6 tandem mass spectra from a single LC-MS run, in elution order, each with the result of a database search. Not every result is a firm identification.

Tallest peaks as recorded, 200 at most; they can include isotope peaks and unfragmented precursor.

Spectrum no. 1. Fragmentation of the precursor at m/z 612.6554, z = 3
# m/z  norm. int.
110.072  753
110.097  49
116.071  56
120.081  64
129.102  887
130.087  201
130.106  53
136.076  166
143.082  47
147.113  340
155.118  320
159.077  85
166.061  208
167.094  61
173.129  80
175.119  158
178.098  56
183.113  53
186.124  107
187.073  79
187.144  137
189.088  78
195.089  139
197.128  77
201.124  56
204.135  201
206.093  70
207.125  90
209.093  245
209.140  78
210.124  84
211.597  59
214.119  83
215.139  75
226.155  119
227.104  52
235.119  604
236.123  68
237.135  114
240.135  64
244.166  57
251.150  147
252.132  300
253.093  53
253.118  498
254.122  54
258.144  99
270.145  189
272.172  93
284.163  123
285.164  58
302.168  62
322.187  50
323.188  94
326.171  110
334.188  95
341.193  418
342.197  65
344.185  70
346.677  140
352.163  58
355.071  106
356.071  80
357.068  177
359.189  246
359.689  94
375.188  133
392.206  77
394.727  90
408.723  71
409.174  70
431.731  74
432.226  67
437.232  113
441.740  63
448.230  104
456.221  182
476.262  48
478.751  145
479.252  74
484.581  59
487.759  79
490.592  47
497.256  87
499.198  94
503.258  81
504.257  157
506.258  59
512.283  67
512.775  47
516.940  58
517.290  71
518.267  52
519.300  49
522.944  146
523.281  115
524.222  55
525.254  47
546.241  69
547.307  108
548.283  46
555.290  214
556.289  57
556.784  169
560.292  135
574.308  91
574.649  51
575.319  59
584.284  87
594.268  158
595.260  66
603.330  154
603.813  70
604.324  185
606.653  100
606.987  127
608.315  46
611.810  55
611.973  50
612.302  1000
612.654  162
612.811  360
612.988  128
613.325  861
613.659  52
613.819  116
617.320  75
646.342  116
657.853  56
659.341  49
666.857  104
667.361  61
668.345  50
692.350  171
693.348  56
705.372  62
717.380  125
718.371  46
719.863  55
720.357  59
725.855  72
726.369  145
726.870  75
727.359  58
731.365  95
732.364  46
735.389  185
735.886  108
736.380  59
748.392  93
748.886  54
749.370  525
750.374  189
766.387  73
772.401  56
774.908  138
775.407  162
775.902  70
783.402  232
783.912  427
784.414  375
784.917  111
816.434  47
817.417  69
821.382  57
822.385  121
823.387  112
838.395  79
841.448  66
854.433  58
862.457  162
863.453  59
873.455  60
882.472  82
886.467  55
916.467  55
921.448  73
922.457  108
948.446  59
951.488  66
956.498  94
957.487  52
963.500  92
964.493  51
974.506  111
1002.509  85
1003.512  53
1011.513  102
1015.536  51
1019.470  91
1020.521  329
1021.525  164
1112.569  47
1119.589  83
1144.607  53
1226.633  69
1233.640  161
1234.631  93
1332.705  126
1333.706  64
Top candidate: (+26)-DKPHVNVGTIGHVDHGK
How sure: high
Explained intensity: 57%
Stretches of unproven order: D1-K2
Explained peaks: y_1-H2O = 129.102 | imm. H = 110.072 | internal PH = 235.119 | y_7 = 749.370 | b_2-NH3 = 253.118 | y_15 2+ = 783.912 | y_3 = 341.193 | y_15 2+ M+1 = 784.414 | y_1 = 147.113 | y_10 = 1020.521 | b_2-H2O = 252.132 | b_6 2+ = 359.189 | y_5 = 555.290 | y_1-NH3 = 130.087 | y_2 = 204.135 | b_2 = 270.145 | y_7 M+1 = 750.374 | internal PHVNVG = 604.324 | y_14 2+ = 735.389 | y_4 = 456.221 | y_6 = 692.350 | y_10 M+1 = 1021.525 | prec 3+ = 612.654 | y_8 = 862.457 | y_15-NH3 2+ = 775.407 | y_12 = 1233.640 | b_4 = 504.257 | b_5 = 603.330 | y_15 3+ = 522.944 | b_9-H2O 2+ = 478.751 | y_6 2+ = 346.677 | internal GH = 195.089 | y_15-H2O 2+ = 774.908 | internal TI-CO = 187.144 | y_11 2+ = 560.292 | y_7 2+ = 375.188 | prec 3+ M+1 = 612.988 | prec-NH3 3+ = 606.987 | y_13 = 1332.705 | internal KP = 226.155 | y_15 3+ M+1 = 523.281 | internal HV = 237.135 | b_8 2+ = 437.232 | y_15 2+ M+2 = 784.917 | b_9 = 974.506 | y_14 2+ M+1 = 735.886 | y_2-H2O = 186.124 | y_13 2+ = 666.857 | internal PHVN = 448.230 | prec-H2O 3+ = 606.653 | internal VGT = 258.144 | internal PHV = 334.188 | y_7-H2O = 731.365 | b_6 2+ M+1 = 359.689 | b_9-H2O = 956.498 | b_14 2+ = 748.392 | y_9 = 963.500 | internal PH-CO = 207.125 | y_10-H2O = 1002.509 | internal GT = 159.077 | internal VN = 214.119 | y_11 = 1119.589 | b_9 2+ = 487.759 | internal HV-CO = 209.140 | internal TI-H2O = 197.128 | internal TI = 215.139 | y_12 2+ = 617.320 | y_8 2+ = 431.731 | b_9-H2O 2+ M+1 = 479.252 | b_7 2+ = 408.723 | y_15-NH3 2+ M+1 = 775.902 | internal PH M+1 = 236.123 | y_3 M+1 = 342.197 | y_13 M+1 = 1333.706 | internal VGT-H2O = 240.135 | b_5 2+ = 302.168 | y_13 2+ M+1 = 667.361 | internal GH-CO = 167.094 | b_8 = 873.455 | internal HVD = 352.163 | y_5 M+1 = 556.289 | y_6 M+1 = 693.348 | y_13-H2O 2+ = 657.853 | b_2-NH3 M+1 = 254.122 | y_1-H2O M+1 = 130.106 | y_10-H2O M+1 = 1003.512 | internal DH = 253.093 | b_11 = 1144.607 | b_9-NH3 = 957.487 | a_4 = 476.262 | y_14 3+ = 490.592 | b_7 = 816.434 | y_7-H2O M+1 = 732.364 | y_12-H2O 2+ = 608.315

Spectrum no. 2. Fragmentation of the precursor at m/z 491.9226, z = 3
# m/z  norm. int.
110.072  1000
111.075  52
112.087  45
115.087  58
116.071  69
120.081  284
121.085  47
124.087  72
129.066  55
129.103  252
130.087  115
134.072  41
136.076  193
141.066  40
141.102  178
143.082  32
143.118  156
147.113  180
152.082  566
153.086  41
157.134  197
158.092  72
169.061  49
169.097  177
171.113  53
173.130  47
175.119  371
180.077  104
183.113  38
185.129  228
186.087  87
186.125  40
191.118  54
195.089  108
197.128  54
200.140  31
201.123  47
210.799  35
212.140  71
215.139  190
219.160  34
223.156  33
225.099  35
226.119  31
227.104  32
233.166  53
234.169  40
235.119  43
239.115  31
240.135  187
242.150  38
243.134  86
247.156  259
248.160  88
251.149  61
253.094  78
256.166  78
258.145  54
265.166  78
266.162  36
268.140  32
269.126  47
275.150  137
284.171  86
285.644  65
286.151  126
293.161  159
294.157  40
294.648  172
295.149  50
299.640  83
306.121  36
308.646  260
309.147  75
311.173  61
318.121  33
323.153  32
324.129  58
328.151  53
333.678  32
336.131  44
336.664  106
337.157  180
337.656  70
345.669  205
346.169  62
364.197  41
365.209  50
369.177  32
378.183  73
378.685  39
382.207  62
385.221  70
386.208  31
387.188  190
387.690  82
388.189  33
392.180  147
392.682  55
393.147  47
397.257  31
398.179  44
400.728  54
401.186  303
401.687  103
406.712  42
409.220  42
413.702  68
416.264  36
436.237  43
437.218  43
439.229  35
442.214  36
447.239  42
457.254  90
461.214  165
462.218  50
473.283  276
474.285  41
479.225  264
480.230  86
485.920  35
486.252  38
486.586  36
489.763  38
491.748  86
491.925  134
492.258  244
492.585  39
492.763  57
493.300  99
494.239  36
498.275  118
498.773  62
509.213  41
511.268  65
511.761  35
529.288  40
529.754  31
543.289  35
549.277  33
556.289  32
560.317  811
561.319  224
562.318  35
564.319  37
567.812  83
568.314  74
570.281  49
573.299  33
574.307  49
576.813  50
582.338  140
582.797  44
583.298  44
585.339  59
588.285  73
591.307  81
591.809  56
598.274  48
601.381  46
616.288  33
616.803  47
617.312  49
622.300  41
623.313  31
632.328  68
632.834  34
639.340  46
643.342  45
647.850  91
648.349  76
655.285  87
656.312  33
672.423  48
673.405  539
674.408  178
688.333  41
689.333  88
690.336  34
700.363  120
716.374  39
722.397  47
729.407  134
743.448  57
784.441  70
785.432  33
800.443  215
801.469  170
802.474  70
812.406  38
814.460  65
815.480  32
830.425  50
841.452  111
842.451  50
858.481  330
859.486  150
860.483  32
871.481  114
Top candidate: (ac)-HLADHGQLSGIQR
How sure: high
Explained intensity: 54%
Stretches of unproven order: I11-Q12
Explained peaks: imm. H = 110.072 | y_5 = 560.317 | a_1 = 152.082 | y_6 = 673.405 | y_1 = 175.119 | y_8 = 858.481 | b_7 2+ = 401.186 | y_4 = 473.283 | b_4 = 479.225 | b_5 2+ = 308.646 | internal LA = 185.129 | y_5 M+1 = 561.319 | internal LA-CO = 157.134 | internal LSG-H2O = 240.135 | b_6 2+ = 337.157 | y_6 M+1 = 674.408 | y_7 = 801.469 | b_4-H2O = 461.214 | b_2 = 293.161 | internal GI-CO = 143.118 | y_8 M+1 = 859.486 | b_7-H2O 2+ = 392.180 | b_2-H2O = 275.150 | prec 3+ = 491.925 | y_2-NH3 = 286.151 | y_9 2+ = 498.275 | y_8-NH3 = 841.452 | internal HG = 195.089 | b_1 = 180.077 | b_7 2+ M+1 = 401.687 | y_12 2+ = 647.850 | internal GQ = 186.087 | b_4 M+1 = 480.230 | b_5-H2O 2+ = 299.640 | y_11 2+ = 591.307 | internal DH = 253.094 | a_2 = 265.166 | y_12 2+ M+1 = 648.349 | b_5 2+ M+1 = 309.147 | y_1-NH3 = 158.092 | b_6 2+ M+1 = 337.656 | y_7 M+1 = 802.474 | y_7-NH3 = 784.441 | y_9 2+ M+1 = 498.773 | internal ADH = 324.129 | y_11 2+ M+1 = 591.809 | b_7-H2O 2+ M+1 = 392.682 | internal LSG = 258.145 | internal GI = 171.113 | b_6-H2O 2+ = 328.151 | imm. H M+1 = 111.075 | b_4-H2O M+1 = 462.218 | y_8-NH3 M+1 = 842.451 | b_5-H2O = 598.274 | internal LS = 201.123 | internal LS-CO = 173.130 | y_12-NH3 2+ = 639.340 | imm. R-NH3 = 112.087 | y_11-NH3 2+ M+1 = 583.298 | y_11-NH3 2+ = 582.797 | internal LADH = 437.218 | y_4 M+1 = 474.285 | a_1 M+1 = 153.086 | b_3 = 364.197 | internal QL = 242.150 | prec-NH3 3+ = 486.252 | y_9-NH3 2+ = 489.763 | internal LS-H2O = 183.113 | prec-NH3 3+ M+1 = 486.586 | y_3 = 416.264 | y_5-NH3 = 543.289 | internal DH-CO = 225.099 | y_5 M+2 = 562.318 | prec-H2O 3+ = 485.920 | b_5 = 616.288 | y_8 M+2 = 860.483 | b_10 2+ = 529.754

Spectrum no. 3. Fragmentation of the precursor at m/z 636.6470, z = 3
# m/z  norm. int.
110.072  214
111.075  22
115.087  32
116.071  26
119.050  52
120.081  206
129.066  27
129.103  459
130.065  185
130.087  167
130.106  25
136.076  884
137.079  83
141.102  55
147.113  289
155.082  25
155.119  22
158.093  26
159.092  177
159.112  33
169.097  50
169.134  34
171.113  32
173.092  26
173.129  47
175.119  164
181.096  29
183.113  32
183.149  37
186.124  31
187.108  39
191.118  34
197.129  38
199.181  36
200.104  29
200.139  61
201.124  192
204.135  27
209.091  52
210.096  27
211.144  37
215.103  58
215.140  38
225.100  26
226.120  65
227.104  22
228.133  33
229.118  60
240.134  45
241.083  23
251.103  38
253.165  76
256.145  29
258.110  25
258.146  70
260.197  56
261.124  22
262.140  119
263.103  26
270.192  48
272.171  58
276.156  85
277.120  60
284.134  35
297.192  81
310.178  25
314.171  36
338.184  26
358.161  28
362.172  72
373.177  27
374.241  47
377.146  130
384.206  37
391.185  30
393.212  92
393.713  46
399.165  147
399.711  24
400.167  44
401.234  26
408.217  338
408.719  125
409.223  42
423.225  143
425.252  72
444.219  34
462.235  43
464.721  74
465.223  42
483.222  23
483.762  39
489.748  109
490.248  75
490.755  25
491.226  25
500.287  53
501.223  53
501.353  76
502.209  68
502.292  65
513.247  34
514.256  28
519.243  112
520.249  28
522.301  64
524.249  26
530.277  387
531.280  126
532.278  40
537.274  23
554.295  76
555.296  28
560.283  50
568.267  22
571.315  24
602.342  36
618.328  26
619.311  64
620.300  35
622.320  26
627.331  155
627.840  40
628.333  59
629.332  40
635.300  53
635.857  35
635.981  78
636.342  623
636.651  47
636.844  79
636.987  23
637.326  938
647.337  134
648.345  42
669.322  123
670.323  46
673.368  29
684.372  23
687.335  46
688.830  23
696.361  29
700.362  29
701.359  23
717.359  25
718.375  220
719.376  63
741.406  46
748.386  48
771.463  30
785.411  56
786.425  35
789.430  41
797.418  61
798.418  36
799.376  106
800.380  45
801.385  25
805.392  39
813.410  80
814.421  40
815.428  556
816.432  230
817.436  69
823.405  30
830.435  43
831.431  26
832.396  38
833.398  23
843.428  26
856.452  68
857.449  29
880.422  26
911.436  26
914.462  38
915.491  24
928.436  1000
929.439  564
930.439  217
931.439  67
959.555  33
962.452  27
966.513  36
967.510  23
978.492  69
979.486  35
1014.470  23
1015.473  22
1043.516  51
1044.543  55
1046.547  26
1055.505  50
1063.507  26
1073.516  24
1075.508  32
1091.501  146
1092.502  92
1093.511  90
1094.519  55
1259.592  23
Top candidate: IRMEPWDYPAKQEDK at M+2
How sure: very high
Explained intensity: 57%
Stretches of unproven order: I1-R2
Explained peaks: b_7 = 928.436 | imm. Y = 136.076 | b_7 M+1 = 929.439 | y_7 = 815.428 | y_1-H2O = 129.103 | b_4 = 530.277 | y_7 2+ = 408.217 | y_1 = 147.113 | y_7 M+1 = 816.432 | y_6 = 718.375 | b_7 M+2 = 930.439 | b_3 2+ = 201.124 | imm. W = 159.092 | y_1-NH3 = 130.087 | b_5 = 627.331 | internal PWD = 399.165 | b_8 = 1091.501 | y_5 = 647.337 | b_4 M+1 = 531.280 | y_7 2+ M+1 = 408.719 | internal PAKQED = 669.322 | y_2 = 262.140 | y_4 = 519.243 | y_8 2+ = 489.748 | b_8 M+1 = 1092.502 | b_8 M+2 = 1093.511 | imm. Y M+1 = 137.079 | internal PAK = 297.192 | b_6 = 813.410 | prec 3+ = 635.981 | internal PAKQE = 554.295 | b_2-NH3 = 253.165 | y_8 2+ M+1 = 490.248 | b_7 2+ = 464.721 | internal PAKQ = 425.252 | y_7 M+2 = 817.436 | y_8 = 978.492 | b_7 M+3 = 931.439 | y_6 M+1 = 719.376 | y_7-H2O = 797.418 | internal AK = 200.139 | b_5 M+1 = 628.333 | a_6 = 785.411 | b_8 M+3 = 1094.519 | internal PA-CO = 141.102 | internal EP-H2O = 209.091 | internal PA = 169.097 | b_2 = 270.192 | internal PAKQED M+1 = 670.323 | internal PWD M+1 = 400.167 | y_7 2+ M+2 = 409.223 | y_5 M+1 = 648.345 | b_7 2+ M+1 = 465.223 | b_6 M+1 = 814.421 | b_5 M+2 = 629.332 | b_3-NH3 = 384.206 | y_7-H2O M+1 = 798.418 | b_5 2+ = 314.171 | b_4-NH3 = 513.247 | y_9-H2O = 1075.508 | y_3 = 391.185 | y_6-H2O = 700.362 | internal PAKQE M+1 = 555.296 | y_4 M+1 = 520.249 | y_3-H2O = 373.177 | a_8 = 1063.507 | b_3 = 401.234 | y_1-H2O M+1 = 130.106 | internal QE = 258.110 | b_10 = 1259.592 | y_6-H2O M+1 = 701.359 | y_11 2+ = 688.830 | internal YP = 261.124 | internal EP = 227.104

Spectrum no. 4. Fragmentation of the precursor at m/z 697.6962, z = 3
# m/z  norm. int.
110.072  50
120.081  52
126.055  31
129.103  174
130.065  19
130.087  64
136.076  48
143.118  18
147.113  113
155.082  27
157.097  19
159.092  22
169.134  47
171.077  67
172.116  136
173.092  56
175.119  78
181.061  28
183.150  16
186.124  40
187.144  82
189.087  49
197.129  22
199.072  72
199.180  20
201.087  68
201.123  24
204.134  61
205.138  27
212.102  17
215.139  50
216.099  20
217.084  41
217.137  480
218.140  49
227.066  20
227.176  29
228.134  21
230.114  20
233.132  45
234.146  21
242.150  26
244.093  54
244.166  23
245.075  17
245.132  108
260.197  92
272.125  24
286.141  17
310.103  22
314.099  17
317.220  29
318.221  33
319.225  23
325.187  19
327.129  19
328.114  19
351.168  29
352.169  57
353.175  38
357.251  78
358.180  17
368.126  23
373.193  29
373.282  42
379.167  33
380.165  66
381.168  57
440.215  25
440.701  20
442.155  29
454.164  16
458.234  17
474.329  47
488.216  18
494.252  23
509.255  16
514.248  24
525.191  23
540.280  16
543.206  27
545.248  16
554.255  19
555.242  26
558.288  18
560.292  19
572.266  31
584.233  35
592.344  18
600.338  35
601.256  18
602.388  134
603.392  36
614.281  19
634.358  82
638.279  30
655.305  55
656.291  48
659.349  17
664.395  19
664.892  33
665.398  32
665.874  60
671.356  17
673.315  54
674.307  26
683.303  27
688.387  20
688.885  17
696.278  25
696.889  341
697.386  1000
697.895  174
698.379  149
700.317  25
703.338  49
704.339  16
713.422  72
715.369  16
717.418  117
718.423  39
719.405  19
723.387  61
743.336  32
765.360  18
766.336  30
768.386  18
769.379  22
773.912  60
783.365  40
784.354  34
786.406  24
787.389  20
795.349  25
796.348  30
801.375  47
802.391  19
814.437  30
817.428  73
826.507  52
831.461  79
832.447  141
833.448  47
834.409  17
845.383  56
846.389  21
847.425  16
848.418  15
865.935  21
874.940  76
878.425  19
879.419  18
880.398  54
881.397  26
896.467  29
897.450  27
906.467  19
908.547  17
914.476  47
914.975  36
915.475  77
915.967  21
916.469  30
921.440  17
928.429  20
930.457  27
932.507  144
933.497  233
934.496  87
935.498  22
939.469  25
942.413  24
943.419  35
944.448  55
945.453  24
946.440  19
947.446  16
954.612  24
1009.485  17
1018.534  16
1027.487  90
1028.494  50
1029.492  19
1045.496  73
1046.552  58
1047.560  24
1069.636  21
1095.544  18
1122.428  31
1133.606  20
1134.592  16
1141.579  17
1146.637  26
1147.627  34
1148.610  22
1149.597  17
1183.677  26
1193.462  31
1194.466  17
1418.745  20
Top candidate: MIQDGKGDVTITN(deam)DGATILK
How sure: low
Also possible: MIQDGKGDVTITNDGATILK at M+1, low
The 1 Da shift has two readings: isotope or deamidation.
Explained peaks (first sequence): a_2 = 217.137 | y_9 = 933.497 | y_1-H2O = 129.103 | y_8 = 832.447 | y_6 = 602.388 | y_7 = 717.418 | y_1 = 147.113 | b_2 = 245.132 | y_2 = 260.197 | b_10-H2O = 1027.487 | y_9 M+1 = 934.496 | y_3 2+ = 187.144 | y_9-H2O = 915.475 | b_10 = 1045.496 | y_1-NH3 = 130.087 | y_15 2+ = 773.912 | b_8 = 845.383 | b_9 = 944.448 | internal DGA = 244.093 | b_10-H2O M+1 = 1028.494 | a_2 M+1 = 218.140 | y_4 = 474.329 | y_8 M+1 = 833.448 | y_3 = 373.282 | y_7 M+1 = 718.423 | y_6 M+1 = 603.392 | y_11 = 1147.627 | y_8-H2O = 814.437 | b_3 = 373.193 | internal GDV = 272.125 | b_10-H2O 2+ = 514.248 | b_9 M+1 = 945.453 | y_9 M+2 = 935.498 | b_8 M+1 = 846.389 | internal GAT = 230.114 | y_14 = 1418.745 | b_10-H2O M+2 = 1029.492 | b_4 = 488.216 | internal GAT-H2O = 212.102 | b_11-NH3 = 1141.579 | b_5 = 545.248

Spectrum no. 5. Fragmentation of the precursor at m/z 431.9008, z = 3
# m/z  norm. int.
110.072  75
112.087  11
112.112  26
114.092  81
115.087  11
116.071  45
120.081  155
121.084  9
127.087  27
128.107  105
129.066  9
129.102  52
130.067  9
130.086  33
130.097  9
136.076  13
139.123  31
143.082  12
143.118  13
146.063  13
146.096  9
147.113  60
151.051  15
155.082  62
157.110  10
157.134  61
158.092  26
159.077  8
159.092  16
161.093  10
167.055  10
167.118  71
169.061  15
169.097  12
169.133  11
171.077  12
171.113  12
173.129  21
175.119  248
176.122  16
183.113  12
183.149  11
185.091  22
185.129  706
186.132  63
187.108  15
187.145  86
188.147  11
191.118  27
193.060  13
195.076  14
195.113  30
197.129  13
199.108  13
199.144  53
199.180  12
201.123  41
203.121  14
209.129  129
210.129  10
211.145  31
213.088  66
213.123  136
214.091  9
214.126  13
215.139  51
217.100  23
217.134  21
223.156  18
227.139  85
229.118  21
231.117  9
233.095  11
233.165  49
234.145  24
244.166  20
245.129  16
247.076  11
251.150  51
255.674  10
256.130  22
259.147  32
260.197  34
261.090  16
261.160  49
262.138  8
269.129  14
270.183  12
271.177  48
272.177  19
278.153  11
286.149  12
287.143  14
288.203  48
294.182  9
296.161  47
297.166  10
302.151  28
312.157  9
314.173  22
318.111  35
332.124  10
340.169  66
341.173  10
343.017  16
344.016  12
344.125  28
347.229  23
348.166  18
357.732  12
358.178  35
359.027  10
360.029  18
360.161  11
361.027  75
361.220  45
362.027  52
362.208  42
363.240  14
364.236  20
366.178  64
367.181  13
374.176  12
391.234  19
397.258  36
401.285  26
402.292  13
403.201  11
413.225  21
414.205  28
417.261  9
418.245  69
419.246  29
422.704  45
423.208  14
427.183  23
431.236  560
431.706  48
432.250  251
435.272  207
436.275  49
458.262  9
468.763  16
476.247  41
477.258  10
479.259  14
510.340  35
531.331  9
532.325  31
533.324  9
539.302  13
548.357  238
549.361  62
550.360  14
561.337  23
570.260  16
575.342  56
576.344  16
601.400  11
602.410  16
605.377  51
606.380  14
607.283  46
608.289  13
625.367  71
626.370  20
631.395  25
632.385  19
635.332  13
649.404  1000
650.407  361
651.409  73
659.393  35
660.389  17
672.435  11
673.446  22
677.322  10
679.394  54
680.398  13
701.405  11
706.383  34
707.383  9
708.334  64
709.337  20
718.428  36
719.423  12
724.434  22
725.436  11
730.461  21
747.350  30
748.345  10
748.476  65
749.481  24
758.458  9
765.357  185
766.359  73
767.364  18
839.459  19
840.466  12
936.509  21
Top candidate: (+26)-ISMPDVDLHLK
How sure: very low
Explained peaks: b_2-H2O = 209.129 | b_2 = 227.139 | imm. H = 110.072 | y_5 = 625.367 | b_3-H2O = 340.169 | y_1 = 147.113 | a_2 = 199.144 | y_1-H2O = 129.102 | y_3 = 397.258 | y_4 = 510.340 | b_3 = 358.178 | y_2 = 260.197 | y_1-NH3 = 130.086 | a_1 = 112.112 | y_6 = 724.434 | y_8 = 936.509 | y_5 M+1 = 626.370 | y_7 = 839.459 | b_5 = 570.260 | y_8 2+ = 468.763 | y_7 M+1 = 840.466 | y_6 M+1 = 725.436 | b_3-H2O M+1 = 341.173 | b_2-H2O M+1 = 210.129 | y_4 2+ = 255.674

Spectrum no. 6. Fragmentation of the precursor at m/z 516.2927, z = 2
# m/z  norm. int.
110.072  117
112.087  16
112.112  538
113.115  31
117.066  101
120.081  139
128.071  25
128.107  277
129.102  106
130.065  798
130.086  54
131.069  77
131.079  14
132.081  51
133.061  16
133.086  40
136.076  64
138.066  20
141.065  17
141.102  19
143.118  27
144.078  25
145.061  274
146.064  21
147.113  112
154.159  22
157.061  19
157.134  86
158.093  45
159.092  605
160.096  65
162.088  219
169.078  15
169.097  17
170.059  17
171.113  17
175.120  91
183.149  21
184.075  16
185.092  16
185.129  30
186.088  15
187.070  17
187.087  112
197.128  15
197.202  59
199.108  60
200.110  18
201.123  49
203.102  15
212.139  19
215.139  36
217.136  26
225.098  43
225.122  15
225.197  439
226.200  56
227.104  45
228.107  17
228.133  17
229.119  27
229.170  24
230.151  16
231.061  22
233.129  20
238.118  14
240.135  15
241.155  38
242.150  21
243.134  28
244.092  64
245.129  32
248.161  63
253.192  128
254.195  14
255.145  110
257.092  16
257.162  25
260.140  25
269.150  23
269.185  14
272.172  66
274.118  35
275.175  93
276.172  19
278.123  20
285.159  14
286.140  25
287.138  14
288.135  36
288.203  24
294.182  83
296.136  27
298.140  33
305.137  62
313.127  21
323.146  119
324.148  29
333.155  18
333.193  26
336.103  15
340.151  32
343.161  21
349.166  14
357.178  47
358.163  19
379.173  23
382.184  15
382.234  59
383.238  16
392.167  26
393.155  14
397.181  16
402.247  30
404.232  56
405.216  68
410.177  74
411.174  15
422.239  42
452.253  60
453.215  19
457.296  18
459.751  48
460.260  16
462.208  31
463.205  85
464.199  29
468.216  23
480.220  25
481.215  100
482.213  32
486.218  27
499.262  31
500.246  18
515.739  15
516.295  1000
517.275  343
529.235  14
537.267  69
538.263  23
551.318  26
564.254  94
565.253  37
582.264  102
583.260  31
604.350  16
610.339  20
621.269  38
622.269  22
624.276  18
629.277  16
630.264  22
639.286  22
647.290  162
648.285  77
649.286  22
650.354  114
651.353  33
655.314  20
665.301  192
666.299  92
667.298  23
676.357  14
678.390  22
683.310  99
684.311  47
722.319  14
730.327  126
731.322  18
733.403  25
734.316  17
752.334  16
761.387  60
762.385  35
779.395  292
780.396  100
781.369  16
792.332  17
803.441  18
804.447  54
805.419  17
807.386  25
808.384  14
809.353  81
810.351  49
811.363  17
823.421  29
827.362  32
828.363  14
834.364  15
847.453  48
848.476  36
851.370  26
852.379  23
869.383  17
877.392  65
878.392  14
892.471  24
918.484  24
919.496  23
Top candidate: (+26)-ILELDQFK
How sure: moderate
Explained peaks: prec 2+ = 516.295 | a_1 = 112.112 | a_2 = 225.197 | y_6 = 779.395 | imm. F = 120.081 | b_2 = 253.192 | y_5 = 650.354 | y_1 = 147.113 | y_1-H2O = 129.102 | y_6 M+1 = 780.396 | y_2 = 294.182 | y_4 = 537.267 | y_3-NH3 = 405.216 | y_6-H2O = 761.387 | b_3 = 382.234 | y_3-H2O = 404.232 | a_2 M+1 = 226.200 | y_1-NH3 = 130.086 | internal LDQ = 357.178 | y_3 = 422.239 | y_6-H2O M+1 = 762.385 | y_5 M+1 = 651.353 | internal ELD-H2O = 340.151 | a_1 M+1 = 113.115 | internal ELDQ = 486.218 | y_7 = 892.471 | b_5 = 610.339 | internal ELD = 358.163 | y_2-H2O = 276.172 | b_3 M+1 = 383.238 | b_2 M+1 = 254.195

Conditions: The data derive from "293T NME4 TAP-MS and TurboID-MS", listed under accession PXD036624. The sample was taken from Homo sapiens. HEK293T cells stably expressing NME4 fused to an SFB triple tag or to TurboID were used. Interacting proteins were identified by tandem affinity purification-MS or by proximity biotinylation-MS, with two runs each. Sample details: strain: HEK293T; material: cells; treatment: bait: NME4. The proteins underwent trypsin digestion. How were the spectra acquired? On Q Exactive HF, using HCD.